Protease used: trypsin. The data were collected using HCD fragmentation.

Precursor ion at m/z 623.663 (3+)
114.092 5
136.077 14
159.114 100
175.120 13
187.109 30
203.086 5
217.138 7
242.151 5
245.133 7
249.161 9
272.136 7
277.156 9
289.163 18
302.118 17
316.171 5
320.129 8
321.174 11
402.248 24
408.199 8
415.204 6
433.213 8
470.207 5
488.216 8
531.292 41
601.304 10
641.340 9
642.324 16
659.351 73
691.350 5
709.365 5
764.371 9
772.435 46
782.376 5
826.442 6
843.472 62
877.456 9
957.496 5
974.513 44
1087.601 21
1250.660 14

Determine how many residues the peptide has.
Residue count: 16.

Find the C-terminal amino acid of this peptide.
Arginine, symbol R.

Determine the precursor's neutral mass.
1867.967 Da [(m/z − 1.00728) × 3].

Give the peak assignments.
175.120 y1, 289.163 y2, 402.248 y3, 531.292 y4, 659.351 y5, 772.435 y6, 843.472 y7, 974.513 y8, 1087.601 y9, 1250.660 y10, 187.109 b2, 782.376 b7, 272.136 y2-NH3, 641.340 y5-H2O, 642.324 y5-NH3, 321.174 y5-H2O^2, 826.442 y7-NH3, 957.496 y8-NH3, 488.216 b5-H2O, 601.304 b6-H2O, 764.371 b7-H2O, 877.456 b8-H2O, 159.114 a2, 203.086 int. MA, 217.138 int. ML-CO, 242.151 int. LQ, 245.133 int. ML, 249.161 int. LY-CO, 277.156 int. LY, 302.118 int. STM-H2O, 316.171 int. LMA, 320.129 int. STM, 408.199 int. MLY, 433.213 int. STML, 136.077 immonium Y

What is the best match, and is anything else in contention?
#1 SVSTMLYLMALQELNR, 99%

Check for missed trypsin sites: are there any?
Zero missed sites.